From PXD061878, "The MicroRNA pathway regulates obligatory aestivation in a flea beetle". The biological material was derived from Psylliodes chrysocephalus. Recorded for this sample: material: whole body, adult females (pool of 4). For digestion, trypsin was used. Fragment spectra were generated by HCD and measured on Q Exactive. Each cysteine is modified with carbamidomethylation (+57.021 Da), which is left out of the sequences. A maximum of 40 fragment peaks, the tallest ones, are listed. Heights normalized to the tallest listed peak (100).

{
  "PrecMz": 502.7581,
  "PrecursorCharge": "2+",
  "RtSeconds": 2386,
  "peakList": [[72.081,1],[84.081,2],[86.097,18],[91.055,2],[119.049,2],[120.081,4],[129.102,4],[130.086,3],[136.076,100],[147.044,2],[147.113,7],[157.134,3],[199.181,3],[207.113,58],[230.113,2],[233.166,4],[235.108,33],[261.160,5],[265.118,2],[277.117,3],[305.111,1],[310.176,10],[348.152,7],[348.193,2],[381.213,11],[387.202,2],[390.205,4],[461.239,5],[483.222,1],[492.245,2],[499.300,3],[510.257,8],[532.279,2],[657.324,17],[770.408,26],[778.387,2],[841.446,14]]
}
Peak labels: 147.113 y1 | 310.176 y2 | 381.213 y3 | 510.257 y4 | 657.324 y5 | 770.408 y6 | 841.446 y7 | 235.108 b2 | 348.193 b3 | 129.102 y1-H2O | 130.086 y1-NH3 | 492.245 y4-H2O | 207.113 a2 | 233.166 LF-CO internal | 261.160 LF internal | 277.117 FE internal | 390.205 LFE internal | 461.239 ALFE internal | 84.081 Imm-K-NH3 | 86.097 Imm-L/I | 120.081 Imm-F | 136.076 Imm-Y
First choice: YALFEAYK (prob. 0.99)
Mods: none
Monoisotopic mass: 1003.5015 Da
Error: +0.2 ppm
Species: Psylliodes chrysocephalus
Residues the ladder does not order: none